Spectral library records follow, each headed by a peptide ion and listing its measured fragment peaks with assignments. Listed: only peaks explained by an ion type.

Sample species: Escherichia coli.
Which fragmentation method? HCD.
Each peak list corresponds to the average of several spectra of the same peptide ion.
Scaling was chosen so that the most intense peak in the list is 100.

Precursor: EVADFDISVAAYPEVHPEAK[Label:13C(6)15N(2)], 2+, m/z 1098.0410
102.055 → 21 [a1]
110.071 → 91 [imm. H]
120.081 → 100 [imm. F]
136.075 → 63 [imm. Y]
137.116 → 53 [y1-H2O]
155.127 → 19 [y1]
159.076 → 18 [internal AD-CO]
171.112 → 16 [internal VA]
187.071 → 45 [internal AD]
199.107 → 22 [internal PE-CO]
201.087 → 21 [internal EA]
201.123 → 91 [a2]
209.139 → 17 [y2-NH3]
211.107 → 22 [b2-H2O]
226.163 → 42 [y2]
227.102 → 58 [internal PE]
229.118 → 49 [b2]
235.107 → 36 [internal AY]
235.118 → 25 [internal HP]
258.144 → 16 [internal SVA]
282.144 → 30 [b3-H2O]
286.139 → 17 [internal VAD]
298.139 → 44 [internal PEA]
300.155 → 17 [b3]
316.149 → 17 [internal DIS]
326.170 → 38 [internal PEV]
334.139 → 17 [internal ADF]
378.128 → 49 [internal DFD]
397.170 → 45 [b4-H2O]
415.180 → 17 [b4]
435.233 → 26 [y4-NH3]
449.165 → 50 [internal ADFD]
452.258 → 98 [y4]
571.307 → 40 [y5-H2O]
589.315 → 32 [y5]
688.385 → 16 [y6]
914.480 → 51 [y8]
1077.543 → 16 [y9]
1219.616 → 21 [y11]
Confidence: 0.99

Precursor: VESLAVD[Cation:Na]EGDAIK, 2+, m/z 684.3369
129.103 → 47 [y1-H2O]
130.087 → 75 [y1-NH3]
147.113 → 100 [y1]
201.123 → 95 [a2]
229.116 → 75 [b2]
298.140 → 25 [b3-H2O]
316.151 → 41 [b3]
331.234 → 31 [y3]
446.261 → 40 [y4]
570.279 → 44 [y11++]
736.351 → 23 [b7]
769.334 → 26 [y7]
868.407 → 30 [y8]
939.436 → 59 [y9]
1037.439 → 93 [b10]
1052.537 → 26 [y10]
1108.468 → 65 [b11]
1139.559 → 87 [y11]
1140.548 → 27 [y11 isotope]
1193.569 → 40 [a12]
1221.570 → 37 [b12]
Confidence: 0.99